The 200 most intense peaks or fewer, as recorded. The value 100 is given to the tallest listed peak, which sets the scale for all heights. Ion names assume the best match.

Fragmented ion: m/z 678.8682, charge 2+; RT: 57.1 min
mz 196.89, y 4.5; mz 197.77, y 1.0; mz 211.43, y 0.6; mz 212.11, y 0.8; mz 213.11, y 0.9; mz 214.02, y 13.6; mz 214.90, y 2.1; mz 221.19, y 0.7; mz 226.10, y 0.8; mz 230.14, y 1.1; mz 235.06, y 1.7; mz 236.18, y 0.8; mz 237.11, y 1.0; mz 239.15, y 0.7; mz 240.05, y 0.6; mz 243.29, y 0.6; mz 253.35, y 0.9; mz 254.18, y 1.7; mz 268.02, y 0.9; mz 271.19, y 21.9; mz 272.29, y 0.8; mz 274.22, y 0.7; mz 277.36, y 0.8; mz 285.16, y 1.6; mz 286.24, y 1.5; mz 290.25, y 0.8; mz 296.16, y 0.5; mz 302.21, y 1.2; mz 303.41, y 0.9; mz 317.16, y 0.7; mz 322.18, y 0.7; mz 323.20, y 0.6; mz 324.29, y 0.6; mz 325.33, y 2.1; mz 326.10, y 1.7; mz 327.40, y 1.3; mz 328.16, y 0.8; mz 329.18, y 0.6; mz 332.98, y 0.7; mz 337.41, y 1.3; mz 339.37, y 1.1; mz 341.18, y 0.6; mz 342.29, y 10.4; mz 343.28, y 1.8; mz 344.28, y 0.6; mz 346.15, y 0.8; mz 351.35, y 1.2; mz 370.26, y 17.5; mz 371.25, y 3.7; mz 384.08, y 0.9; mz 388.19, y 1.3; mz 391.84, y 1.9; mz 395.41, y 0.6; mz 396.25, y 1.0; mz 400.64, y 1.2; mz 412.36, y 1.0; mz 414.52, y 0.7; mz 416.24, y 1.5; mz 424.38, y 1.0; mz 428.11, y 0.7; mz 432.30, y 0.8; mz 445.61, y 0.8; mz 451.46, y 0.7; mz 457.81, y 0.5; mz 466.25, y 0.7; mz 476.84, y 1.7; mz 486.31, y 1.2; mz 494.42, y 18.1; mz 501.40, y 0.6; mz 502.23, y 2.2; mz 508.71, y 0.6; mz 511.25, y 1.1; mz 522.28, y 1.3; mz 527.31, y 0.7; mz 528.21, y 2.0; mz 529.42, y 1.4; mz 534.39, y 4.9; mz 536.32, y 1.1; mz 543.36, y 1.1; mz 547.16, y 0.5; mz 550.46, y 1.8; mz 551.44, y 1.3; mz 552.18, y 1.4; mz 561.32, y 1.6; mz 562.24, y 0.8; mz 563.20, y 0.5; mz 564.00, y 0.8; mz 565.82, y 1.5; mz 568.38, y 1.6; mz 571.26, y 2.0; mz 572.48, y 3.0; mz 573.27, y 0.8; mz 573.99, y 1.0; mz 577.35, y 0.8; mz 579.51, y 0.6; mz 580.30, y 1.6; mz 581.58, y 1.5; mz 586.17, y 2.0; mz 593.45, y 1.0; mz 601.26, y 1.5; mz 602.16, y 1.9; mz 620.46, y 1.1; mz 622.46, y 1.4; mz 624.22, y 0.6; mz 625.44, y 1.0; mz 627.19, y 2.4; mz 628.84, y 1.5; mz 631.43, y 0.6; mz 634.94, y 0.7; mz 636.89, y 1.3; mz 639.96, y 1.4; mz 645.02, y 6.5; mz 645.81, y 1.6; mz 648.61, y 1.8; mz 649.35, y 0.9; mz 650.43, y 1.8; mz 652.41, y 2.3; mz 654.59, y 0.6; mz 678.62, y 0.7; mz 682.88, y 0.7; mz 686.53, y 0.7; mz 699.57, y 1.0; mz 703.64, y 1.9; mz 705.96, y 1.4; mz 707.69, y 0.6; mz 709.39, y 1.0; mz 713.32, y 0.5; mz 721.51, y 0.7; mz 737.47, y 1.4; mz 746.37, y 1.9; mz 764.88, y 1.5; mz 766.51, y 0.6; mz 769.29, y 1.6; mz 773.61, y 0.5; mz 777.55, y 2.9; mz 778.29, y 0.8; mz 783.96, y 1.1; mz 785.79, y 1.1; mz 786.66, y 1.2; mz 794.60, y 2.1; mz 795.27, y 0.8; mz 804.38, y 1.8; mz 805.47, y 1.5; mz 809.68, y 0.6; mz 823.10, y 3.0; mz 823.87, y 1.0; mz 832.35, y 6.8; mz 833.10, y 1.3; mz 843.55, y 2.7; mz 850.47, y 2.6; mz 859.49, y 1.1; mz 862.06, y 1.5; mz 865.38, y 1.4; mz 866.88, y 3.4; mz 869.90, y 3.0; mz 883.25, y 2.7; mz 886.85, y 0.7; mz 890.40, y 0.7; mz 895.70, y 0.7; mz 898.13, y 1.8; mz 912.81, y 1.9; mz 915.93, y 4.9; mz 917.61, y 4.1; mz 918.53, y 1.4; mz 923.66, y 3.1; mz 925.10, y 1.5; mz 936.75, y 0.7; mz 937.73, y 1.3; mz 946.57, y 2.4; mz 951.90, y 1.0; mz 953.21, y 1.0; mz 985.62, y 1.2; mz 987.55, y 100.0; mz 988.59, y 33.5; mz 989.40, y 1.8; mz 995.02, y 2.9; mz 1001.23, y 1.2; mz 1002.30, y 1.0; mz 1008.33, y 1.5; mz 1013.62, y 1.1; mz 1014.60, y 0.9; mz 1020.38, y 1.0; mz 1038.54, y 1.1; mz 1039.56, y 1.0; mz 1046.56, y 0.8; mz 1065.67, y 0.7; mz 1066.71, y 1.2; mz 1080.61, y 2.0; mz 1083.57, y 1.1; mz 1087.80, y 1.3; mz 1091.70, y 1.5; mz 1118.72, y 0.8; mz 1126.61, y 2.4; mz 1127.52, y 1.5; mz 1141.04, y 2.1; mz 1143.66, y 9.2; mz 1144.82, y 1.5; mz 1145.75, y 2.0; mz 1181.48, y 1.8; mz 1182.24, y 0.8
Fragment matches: y_4 534.39; y_6 +QD 777.55; y_8 +PL 987.55; y_8^2+ 494.42; y_10 +GV 1143.66; y_10^2+ 572.48; b_2 +NV 214.02; b_3 +G 271.19; b_4 +V 370.26; y_10-17 1126.61; a_4 342.29; b_4 isotope 371.25; y_8 isotope 988.59; y_10-17 isotope 1127.52; y_10 isotope 1144.82
Peptide: NVGVPLQDLM(+15.99)VR
Confidence in the match: 0.90
Alternative assignments: none close
Mods: oxidation on M10
Elemental formula: C58H101N17O18S
Theoretical neutral mass: 1355.7231 Da
Precursor mass error: -0.9 ppm
Order not fixed by the main ion series: N1-V2, P5-L6, Q7-D8, L9-R12

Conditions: Organism: Sus scrofa domesticus. SDS protein extraction, SDS-PAGE (4-20%) cut into 20 bands, in-gel digestion, C18 zip-tip cleanup; nanoLC (PepMap C18 50 cm, 90 min gradient) on LTQ Orbitrap Velos, positive DDA top-20 CID. The enzyme used for digestion was trypsin. Spectra from LTQ Orbitrap Velos, fragmentation method CID. The fragment scans are low resolution (about ±0.5 m/z).